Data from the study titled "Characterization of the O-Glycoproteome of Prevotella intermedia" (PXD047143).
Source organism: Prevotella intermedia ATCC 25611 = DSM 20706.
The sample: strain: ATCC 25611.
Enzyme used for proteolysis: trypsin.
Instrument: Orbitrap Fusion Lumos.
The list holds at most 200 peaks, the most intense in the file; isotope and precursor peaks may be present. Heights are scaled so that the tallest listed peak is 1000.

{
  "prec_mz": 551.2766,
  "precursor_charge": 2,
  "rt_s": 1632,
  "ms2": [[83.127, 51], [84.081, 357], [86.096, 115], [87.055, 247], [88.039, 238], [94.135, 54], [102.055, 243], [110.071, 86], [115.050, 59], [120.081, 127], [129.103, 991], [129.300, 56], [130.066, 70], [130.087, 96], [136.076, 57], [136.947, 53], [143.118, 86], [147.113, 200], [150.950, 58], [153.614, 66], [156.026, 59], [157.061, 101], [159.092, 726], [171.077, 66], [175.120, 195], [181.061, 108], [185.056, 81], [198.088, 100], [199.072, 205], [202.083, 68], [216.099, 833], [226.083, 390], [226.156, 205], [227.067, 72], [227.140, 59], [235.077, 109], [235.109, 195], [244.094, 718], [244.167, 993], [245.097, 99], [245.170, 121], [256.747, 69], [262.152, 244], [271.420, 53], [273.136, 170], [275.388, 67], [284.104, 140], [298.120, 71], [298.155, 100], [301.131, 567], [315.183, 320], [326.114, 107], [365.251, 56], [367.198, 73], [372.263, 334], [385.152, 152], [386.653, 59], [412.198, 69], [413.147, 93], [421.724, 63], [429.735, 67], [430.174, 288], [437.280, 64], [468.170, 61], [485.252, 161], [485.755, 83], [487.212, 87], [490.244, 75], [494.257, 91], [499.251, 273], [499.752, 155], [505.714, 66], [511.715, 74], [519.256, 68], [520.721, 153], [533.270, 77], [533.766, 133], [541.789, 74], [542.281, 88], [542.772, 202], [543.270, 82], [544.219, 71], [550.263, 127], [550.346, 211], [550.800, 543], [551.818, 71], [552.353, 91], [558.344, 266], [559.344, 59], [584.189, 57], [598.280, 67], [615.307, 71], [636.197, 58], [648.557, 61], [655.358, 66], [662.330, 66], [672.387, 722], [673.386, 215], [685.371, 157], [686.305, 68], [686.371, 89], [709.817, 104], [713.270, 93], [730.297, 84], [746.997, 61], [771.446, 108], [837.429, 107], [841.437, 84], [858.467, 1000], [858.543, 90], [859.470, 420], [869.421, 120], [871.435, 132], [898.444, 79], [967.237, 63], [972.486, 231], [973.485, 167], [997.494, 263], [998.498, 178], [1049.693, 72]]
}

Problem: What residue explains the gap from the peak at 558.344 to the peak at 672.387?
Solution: Here the gap is 114.043, a match for asparagine (N) with its residue mass of 114.043.

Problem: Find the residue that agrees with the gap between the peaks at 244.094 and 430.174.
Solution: The separation is 186.080, consistent with tryptophan (W) at residue mass 186.079.

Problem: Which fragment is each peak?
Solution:
- imm K-NH3, 84.08
- a1, 87.06
- imm E, 102.06
- y1-H2O, 129.10
- y1-NH3, 130.09
- y1, 147.11
- imm W, 159.09
- a2, 216.10
- b2-H2O, 226.08
- y2-H2O, 226.16
- b2-NH3, 227.07
- y2-NH3, 227.14
- b2, 244.09
- y2, 244.17
- b2 iso1, 245.10
- y2 iso1, 245.17
- int(WN-CO), 273.14
- int(WN), 301.13
- int(WK), 315.18
- y3, 372.26
- b3-NH3, 413.15
- y6++, 429.74
- b3, 430.17
- y7-H2O++, 485.25
- y7-H2O++ iso1, 485.76
- int(WNW), 487.21
- y7++, 494.26
- precursor-H2O++, 542.28
- precursor-NH3++, 542.77
- precursor-NH3++ iso1, 543.27
- b4, 544.22
- y4, 558.34
- y4 iso1, 559.34
- int(WNWK), 615.31
- y5-NH3, 655.36
- y5, 672.39
- y5 iso1, 673.39
- b5-NH3, 713.27
- b5, 730.30
- y6-NH3, 841.44
- y6, 858.47
- y6 iso1, 859.47

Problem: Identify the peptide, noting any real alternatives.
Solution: NEWNWKPK [0.99]

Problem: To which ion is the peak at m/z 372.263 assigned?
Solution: m/z 372.263 represents y3, namely the last 3 residues (KPK), charge 1+.